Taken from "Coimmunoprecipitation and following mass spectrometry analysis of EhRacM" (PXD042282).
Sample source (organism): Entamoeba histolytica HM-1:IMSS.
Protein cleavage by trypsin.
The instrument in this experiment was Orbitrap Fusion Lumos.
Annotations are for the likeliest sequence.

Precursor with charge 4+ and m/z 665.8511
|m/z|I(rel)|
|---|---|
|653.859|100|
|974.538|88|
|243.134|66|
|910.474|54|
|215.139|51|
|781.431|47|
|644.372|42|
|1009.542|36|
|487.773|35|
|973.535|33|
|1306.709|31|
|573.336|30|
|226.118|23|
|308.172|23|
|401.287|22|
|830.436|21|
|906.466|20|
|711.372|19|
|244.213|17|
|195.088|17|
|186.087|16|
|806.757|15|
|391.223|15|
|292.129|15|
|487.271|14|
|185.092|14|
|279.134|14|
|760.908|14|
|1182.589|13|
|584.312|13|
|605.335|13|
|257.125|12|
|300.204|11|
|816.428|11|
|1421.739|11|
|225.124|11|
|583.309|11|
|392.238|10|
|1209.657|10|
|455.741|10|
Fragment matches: 185.09: internal PS, 186.09: internal AN, 195.09: internal GH, 226.12: b3-H2O, 257.13: internal ANA, 292.13: internal YQ, 308.17: internal IGH, 391.22: y7++, 401.29: y3, 455.74: y8++, 573.34: y5, 605.34: y11++, 644.37: y6, 653.86: y12++, 711.37: y13++, 760.91: y14++, 781.43: y7, 816.43: y15-NH3++, 906.47: y16++, 910.47: y8, 1009.54: y9, 1209.66: y11, 1306.71: y12, 1421.74: y13
Likeliest peptide: ATANAIGHIYQVDPSLVEHAGDILR
P(correct): 0.90
Not ruled out: none
Modifications: none
Formula: C117H186N34O37
Calculated monoisotopic mass: 2659.3718 Da
Precursor error: +1.3 ppm
Matched intensity: 59%